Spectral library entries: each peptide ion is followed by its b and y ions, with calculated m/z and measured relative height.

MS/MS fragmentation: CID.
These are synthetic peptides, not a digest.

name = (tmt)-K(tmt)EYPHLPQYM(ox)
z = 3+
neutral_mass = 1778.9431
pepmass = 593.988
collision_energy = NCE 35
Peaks
329.117 [110] <y2>, 358.739 [20] <b2^2+>, 440.271 [40] <b3^2+>, 488.797 [10] <b4^2+>, 554.228 [330] <y4>,
557.326 [420] <b5^2+>, 613.869 [1000] <b6^2+>, 662.395 [30] <b7^2+>, 667.312 [60] <y5>, 716.471 [10] <b2>,
726.424 [370] <b8^2+>, 807.956 [180] <b9^2+>, 879.534 [20] <b3>

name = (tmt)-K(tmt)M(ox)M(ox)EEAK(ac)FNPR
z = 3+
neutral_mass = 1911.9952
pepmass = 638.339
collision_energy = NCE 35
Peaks
272.172 [130] <y2>, 294.218 [100] <b1^2+>, 367.735 [80] <b2^2+>, 386.215 [60] <y3>, 387.716 [40] <y6^2+>,
441.253 [30] <b3^2+>, 505.774 [220] <b4^2+>, 533.283 [130] <y4>, 570.296 [310] <b5^2+>, 587.428 [1000] <b1>,
590.277 [30] <y9^2+>, 605.814 [190] <b6^2+>, 663.794 [20] <y10^2+>, 690.867 [260] <b7^2+>, 703.389 [100] <y5>,
764.401 [100] <b8^2+>, 774.426 [270] <y6>, 821.423 [480] <b9^2+>, 869.949 [40] <b10^2+>, 881.499 [30] <b3>,
903.468 [210] <y7>, 1032.511 [70] <y8>

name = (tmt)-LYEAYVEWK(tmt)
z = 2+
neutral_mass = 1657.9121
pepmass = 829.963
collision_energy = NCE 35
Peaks
343.254 [470] <b1>, 376.276 [370] <y1>, 477.268 [10] <y5^2+>, 506.318 [300] <b2>, 512.787 [20] <y6^2+>,
562.355 [1000] <y2>, 635.360 [800] <b3>, 691.398 [620] <y3>, 706.397 [610] <b4>, 790.466 [600] <y4>,
869.461 [670] <b5>, 953.529 [540] <y5>, 968.529 [550] <b6>, 1024.567 [680] <y6>, 1097.572 [840] <b7>,
1153.609 [360] <y7>, 1283.651 [170] <b8>, 1316.672 [600] <y8>

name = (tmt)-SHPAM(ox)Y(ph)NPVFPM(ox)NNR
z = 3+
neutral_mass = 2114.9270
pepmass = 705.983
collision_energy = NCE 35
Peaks
311.679 [20] <b4^2+>, 317.202 [20] <b1>, 324.150 [30] <y5^2+>, 385.197 [50] <b5^2+>, 397.684 [50] <y6^2+>,
403.205 [20] <y3>, 454.261 [160] <b2>, 495.745 [130] <y8^2+>, 506.712 [90] <b6^2+>, 550.240 [130] <y4>,
551.314 [30] <b3>, 552.766 [20] <y9^2+>, 563.733 [1000] <b7^2+>, 612.260 [260] <b8^2+>, 622.351 [60] <b4>,
647.293 [600] <y5>, 661.794 [530] <b9^2+>, 674.281 [270] <y10^2+>, 735.328 [150] <b10^2+>, 747.799 [10] <y11^2+>,
769.386 [20] <b5>, 783.317 [10] <y12^2+>, 794.361 [580] <y6>, 831.844 [90] <y13^2+>, 857.372 [20] <b12^2+>,
893.430 [60] <y7>, 971.415 [30] <b14^2+>, 990.483 [240] <y8>, 1012.416 [10] <b6>, 1104.526 [20] <y9>,
1126.459 [130] <b7>, 1322.580 [20] <b9>, 1347.555 [10] <y10>

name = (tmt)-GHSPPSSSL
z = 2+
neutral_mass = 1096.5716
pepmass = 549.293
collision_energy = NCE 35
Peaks
219.134 [30] <y2>, 287.192 [20] <b1>, 304.671 [30] <b4^2+>, 306.166 [50] <y3>, 353.198 [40] <b5^2+>,
396.714 [200] <b6^2+>, 406.201 [30] <y8^2+>, 424.251 [230] <b2>, 440.230 [140] <b7^2+>, 483.746 [390] <b8^2+>,
490.251 [140] <y5>, 511.283 [1000] <b3>, 587.304 [950] <y6>, 608.335 [30] <b4>, 674.336 [190] <y7>,
792.420 [90] <b6>, 879.452 [20] <b7>, 966.484 [10] <b8>

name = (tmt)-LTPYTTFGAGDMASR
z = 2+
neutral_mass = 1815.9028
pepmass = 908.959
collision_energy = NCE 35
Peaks
343.254 [300] <b1>, 444.302 [430] <b2>, 464.229 [600] <y4>, 579.255 [20] <y5>, 636.277 [40] <y6>,
638.785 [10] <y12^2+>, 687.311 [10] <y13^2+>, 704.418 [100] <b4>, 707.314 [40] <y7>, 737.835 [30] <y14^2+>,
764.336 [170] <y8>, 805.466 [130] <b5>, 911.404 [30] <y9>, 1012.452 [130] <y10>, 1053.582 [130] <b7>,
1110.603 [70] <b8>, 1113.499 [130] <y11>, 1181.640 [90] <b9>, 1238.662 [20] <b10>, 1276.563 [70] <y12>,
1353.689 [500] <b11>, 1373.615 [1000] <y13>, 1474.663 [390] <y14>, 1484.729 [50] <b12>, 1555.766 [30] <b13>,
1642.798 [60] <b14>

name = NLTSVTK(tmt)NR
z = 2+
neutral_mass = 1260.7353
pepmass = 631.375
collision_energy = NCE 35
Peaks
228.134 [195] <b2>, 289.162 [73] <y2>, 329.182 [85] <b3>, 374.237 [98] <y4^2+>, 416.214 [37] <b4>,
423.772 [61] <y5^2+>, 467.288 [159] <y6^2+>, 487.298 [49] <b7^2+>, 515.282 [49] <b5>, 517.811 [1000] <y7^2+>,
544.319 [98] <b8^2+>, 574.353 [293] <y8^2+>, 616.330 [232] <b6>, 646.420 [134] <y3>, 747.467 [512] <y4>,
846.536 [232] <y5>, 933.568 [549] <y6>, 973.588 [146] <b7>, 1034.616 [659] <y7>, 1087.631 [463] <b8>